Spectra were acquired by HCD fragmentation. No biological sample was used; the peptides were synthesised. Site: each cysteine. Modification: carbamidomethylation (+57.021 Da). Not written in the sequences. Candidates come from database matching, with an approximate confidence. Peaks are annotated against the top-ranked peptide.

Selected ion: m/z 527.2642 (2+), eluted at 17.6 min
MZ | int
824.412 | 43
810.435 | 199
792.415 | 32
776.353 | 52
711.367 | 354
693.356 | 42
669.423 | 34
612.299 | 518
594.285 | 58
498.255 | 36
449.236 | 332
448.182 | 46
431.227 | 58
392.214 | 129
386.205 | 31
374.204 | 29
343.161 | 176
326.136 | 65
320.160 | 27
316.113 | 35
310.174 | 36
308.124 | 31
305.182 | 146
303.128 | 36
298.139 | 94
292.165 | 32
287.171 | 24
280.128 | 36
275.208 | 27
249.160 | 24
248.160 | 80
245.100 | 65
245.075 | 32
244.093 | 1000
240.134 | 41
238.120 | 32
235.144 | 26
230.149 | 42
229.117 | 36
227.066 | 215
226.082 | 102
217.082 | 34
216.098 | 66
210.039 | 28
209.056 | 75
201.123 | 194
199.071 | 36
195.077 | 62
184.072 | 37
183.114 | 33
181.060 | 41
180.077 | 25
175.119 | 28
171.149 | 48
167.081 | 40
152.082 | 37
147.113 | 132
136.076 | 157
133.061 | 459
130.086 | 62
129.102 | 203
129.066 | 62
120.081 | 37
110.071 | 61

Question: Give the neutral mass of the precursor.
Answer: (m/z − 1.00728) × 2 = 1052.514 Da.

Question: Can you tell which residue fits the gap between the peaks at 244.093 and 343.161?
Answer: Delta = 99.068; match: valine (V) (residue mass 99.068).

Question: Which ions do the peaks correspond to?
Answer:
ion	m/z
y1-H2O	129.102
y1-NH3	130.086
Y immonium	136.076
y1	147.113
a2	216.098
b2-H2O	226.082
b2-NH3	227.066
y2-H2O	230.149
b2	244.093
y2	248.160
y3-H2O	287.171
y6-NH3 2+	298.139
internal GSGT	303.128
y3	305.182
internal YGS	308.124
internal VYG	320.160
b3-NH3	326.136
b3	343.161
y4-H2O	374.204
y4	392.214
y5-H2O	431.227
y5	449.236
y6-H2O	594.285
y6	612.299
y7-H2O	693.356
y7	711.367
y8	810.435

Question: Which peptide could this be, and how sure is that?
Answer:
  DQVVYGSGTK (confidence 0.99)